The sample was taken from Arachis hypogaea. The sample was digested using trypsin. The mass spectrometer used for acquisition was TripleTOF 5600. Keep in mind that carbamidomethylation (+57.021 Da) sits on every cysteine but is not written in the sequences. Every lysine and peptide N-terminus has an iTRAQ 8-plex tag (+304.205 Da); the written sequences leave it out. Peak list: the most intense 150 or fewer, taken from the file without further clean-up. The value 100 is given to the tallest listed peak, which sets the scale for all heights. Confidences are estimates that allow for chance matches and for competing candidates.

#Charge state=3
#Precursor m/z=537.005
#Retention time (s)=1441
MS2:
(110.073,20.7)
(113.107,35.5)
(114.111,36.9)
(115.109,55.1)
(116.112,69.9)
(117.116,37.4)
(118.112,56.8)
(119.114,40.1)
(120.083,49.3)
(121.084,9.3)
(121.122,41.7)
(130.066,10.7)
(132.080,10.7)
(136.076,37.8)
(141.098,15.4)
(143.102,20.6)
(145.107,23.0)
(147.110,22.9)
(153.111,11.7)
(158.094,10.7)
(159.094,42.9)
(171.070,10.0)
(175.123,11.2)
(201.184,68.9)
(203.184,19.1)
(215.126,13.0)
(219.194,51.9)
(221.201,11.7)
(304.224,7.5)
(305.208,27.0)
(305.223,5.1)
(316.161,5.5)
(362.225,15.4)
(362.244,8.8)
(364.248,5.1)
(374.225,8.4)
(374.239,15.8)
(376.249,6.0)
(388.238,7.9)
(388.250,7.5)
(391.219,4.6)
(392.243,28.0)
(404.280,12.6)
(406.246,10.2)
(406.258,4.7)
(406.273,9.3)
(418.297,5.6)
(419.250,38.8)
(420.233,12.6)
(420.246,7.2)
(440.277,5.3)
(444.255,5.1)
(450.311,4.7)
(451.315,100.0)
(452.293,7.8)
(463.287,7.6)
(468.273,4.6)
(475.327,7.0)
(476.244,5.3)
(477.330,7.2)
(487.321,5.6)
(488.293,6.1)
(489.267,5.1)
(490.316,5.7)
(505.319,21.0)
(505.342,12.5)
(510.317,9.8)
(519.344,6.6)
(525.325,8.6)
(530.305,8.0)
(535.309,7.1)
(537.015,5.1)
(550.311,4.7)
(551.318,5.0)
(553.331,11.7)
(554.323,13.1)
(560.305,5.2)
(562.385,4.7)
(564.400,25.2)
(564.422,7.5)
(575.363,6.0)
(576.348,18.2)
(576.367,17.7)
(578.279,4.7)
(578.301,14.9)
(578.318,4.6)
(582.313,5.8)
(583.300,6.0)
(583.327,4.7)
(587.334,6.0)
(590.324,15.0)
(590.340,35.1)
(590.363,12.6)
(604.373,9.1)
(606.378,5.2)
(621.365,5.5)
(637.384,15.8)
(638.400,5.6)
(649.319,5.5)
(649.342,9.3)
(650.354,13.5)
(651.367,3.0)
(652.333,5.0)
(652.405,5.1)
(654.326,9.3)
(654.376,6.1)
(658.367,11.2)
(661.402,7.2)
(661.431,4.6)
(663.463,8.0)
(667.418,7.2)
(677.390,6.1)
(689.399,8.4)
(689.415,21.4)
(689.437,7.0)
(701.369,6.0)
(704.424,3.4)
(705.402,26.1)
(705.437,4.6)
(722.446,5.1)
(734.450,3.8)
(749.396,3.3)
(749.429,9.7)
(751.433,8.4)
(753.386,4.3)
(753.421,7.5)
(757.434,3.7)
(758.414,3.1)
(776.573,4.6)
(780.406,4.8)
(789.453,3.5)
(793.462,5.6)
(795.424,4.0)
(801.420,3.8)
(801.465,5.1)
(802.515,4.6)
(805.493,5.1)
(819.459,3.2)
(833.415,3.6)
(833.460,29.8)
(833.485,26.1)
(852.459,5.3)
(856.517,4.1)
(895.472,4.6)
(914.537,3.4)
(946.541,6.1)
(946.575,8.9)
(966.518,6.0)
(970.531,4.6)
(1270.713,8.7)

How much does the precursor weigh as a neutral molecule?
A neutral mass of 1607.993 Da follows from (m/z − 1.00728) × 3.

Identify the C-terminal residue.
K, lysine.

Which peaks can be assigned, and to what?
451.315,y1
564.400,y2
663.463,y3
392.243,b1
505.319,b2
576.367,b3
705.402,b4
833.460,b5
946.541,b6
487.321,b2-H2O
364.248,a1
477.330,a2
305.208,whole tag
113.107,tag reporter
114.111,tag reporter
115.109,tag reporter
116.112,tag reporter
117.116,tag reporter
118.112,tag reporter
119.114,tag reporter
121.122,tag reporter

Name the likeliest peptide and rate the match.
#1 SIAEQLVLK [98%]

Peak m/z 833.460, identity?
The identity of the m/z 833.460 peak is b5: the first 5 residues (SIAEQ), charge 1+.

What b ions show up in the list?
b1, b2, b3, b4, b5 and b6.